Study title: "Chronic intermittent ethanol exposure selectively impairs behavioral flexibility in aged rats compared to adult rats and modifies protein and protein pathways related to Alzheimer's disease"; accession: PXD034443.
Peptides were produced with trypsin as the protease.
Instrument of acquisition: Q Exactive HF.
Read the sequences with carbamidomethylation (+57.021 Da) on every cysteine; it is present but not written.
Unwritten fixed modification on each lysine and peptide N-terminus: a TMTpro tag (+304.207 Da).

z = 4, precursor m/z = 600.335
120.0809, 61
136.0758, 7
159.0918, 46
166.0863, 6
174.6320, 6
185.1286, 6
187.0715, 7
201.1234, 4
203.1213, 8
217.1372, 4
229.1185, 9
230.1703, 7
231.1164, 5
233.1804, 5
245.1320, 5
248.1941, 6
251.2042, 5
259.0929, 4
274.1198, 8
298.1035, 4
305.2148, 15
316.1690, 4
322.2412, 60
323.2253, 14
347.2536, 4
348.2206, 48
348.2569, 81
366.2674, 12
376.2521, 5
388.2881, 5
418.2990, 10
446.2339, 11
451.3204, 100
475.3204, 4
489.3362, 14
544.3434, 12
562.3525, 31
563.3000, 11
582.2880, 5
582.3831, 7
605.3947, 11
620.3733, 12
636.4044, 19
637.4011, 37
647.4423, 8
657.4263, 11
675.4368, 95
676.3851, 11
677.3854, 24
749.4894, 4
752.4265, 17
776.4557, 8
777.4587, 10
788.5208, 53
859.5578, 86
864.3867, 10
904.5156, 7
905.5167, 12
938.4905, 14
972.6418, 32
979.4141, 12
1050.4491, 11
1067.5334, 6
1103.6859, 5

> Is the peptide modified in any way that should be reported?
No, there is none to report.

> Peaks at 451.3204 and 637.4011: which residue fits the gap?
Observed 186.0807, residue mass 186.0793, matched to tryptophan (W).

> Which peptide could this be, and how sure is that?
LGSLIALMVEEGEDWK
Reliability: firm

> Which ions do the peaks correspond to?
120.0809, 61 [unknown]
136.0758, 7 [unknown]
159.0918, 46 [imm(W)]
166.0863, 6 [unknown]
174.6320, 6 [unknown]
185.1286, 6 [IA internal]
187.0715, 7 [EG internal]
201.1234, 4 [SL internal]
203.1213, 8 [MV-CO internal]
217.1372, 4 [LM-CO internal]
229.1185, 9 [VE internal]
230.1703, 7 [unknown]
231.1164, 5 [MV internal]
233.1804, 5 [unknown]
245.1320, 5 [LM internal]
248.1941, 6 [unknown]
251.2042, 5 [unknown]
259.0929, 4 [EE internal]
274.1198, 8 [unknown]
298.1035, 4 [unknown]
305.2148, 15 [whole tag]
316.1690, 4 [ALM internal]
322.2412, 60 [unknown]
323.2253, 14 [unknown]
347.2536, 4 [unknown]
348.2206, 48 [unknown]
348.2569, 81 [unknown]
366.2674, 12 [unknown]
376.2521, 5 [unknown]
388.2881, 5 [unknown]
418.2990, 10 [b1]
446.2339, 11 [unknown]
451.3204, 100 [y1]
475.3204, 4 [b2]
489.3362, 14 [unknown]
544.3434, 12 [b3-H2O]
562.3525, 31 [b3]
563.3000, 11 [unknown]
582.2880, 5 [unknown]
582.3831, 7 [unknown]
605.3947, 11 [unknown]
620.3733, 12 [y2-NH3]
636.4044, 19 [unknown]
637.4011, 37 [y2]
647.4423, 8 [a4]
657.4263, 11 [b4-H2O]
675.4368, 95 [b4]
676.3851, 11 [unknown]
677.3854, 24 [unknown]
749.4894, 4 [unknown]
752.4265, 17 [y3]
776.4557, 8 [unknown]
777.4587, 10 [unknown]
788.5208, 53 [b5]
859.5578, 86 [b6]
864.3867, 10 [unknown]
904.5156, 7 [unknown]
905.5167, 12 [unknown]
938.4905, 14 [y5]
972.6418, 32 [b7]
979.4141, 12 [unknown]
1050.4491, 11 [unknown]
1067.5334, 6 [y6]
1103.6859, 5 [b8]